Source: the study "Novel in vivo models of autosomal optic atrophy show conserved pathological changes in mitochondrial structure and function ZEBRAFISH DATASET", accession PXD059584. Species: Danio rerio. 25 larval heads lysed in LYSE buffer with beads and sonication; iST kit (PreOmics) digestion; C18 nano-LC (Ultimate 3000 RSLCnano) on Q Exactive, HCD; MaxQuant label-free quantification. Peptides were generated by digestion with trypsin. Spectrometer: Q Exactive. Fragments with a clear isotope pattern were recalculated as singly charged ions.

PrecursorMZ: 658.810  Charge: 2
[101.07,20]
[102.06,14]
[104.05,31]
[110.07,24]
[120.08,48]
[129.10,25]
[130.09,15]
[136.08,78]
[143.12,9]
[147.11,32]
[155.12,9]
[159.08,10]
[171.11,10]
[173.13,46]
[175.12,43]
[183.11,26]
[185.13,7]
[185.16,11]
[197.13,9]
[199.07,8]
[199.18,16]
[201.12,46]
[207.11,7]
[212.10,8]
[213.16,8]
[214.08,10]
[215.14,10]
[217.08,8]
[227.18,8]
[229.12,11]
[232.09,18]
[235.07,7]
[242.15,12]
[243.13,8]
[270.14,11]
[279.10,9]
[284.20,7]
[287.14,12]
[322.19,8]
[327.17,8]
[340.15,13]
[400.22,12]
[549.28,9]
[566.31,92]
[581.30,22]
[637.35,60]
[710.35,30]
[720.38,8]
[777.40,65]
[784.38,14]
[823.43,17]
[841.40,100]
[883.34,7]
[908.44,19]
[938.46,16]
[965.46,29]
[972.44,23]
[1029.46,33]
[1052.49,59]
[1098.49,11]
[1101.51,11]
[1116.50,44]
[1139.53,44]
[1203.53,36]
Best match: ISSGMGM(ox)APFFR [99%]
Chemical formula: C58H89N15O16S2
Matched intensity: 61%
Source protein: Crystallin, beta A1, like 1 (cryba1l1, A0A8M1N5I8)
Residues: 14-25
Specificity: one end was not made by the enzyme
Residues the ladder does not order: P9-F10
Explained peaks: 104.05 -> imm M, 120.08 -> imm F, 173.13 -> a2, 175.12 -> y1, 183.11 -> b2-H2O, 201.12 -> b2, 214.08 -> SSG-H2O internal, 232.09 -> SSG internal, 270.14 -> b3-H2O, 322.19 -> y2, 327.17 -> b4-H2O, 549.28 -> y4-NH3, 566.31 -> y4, 637.35 -> y5, 777.40 -> y7-CH4SO, 784.38 -> y6, 841.40 -> y7, 908.44 -> y8-CH4SO, 972.44 -> y8, 1029.46 -> y9, 1052.49 -> y10-CH4SO, 1098.49 -> y10-H2O, 1116.50 -> y10, 1139.53 -> y11-CH4SO, 1203.53 -> y11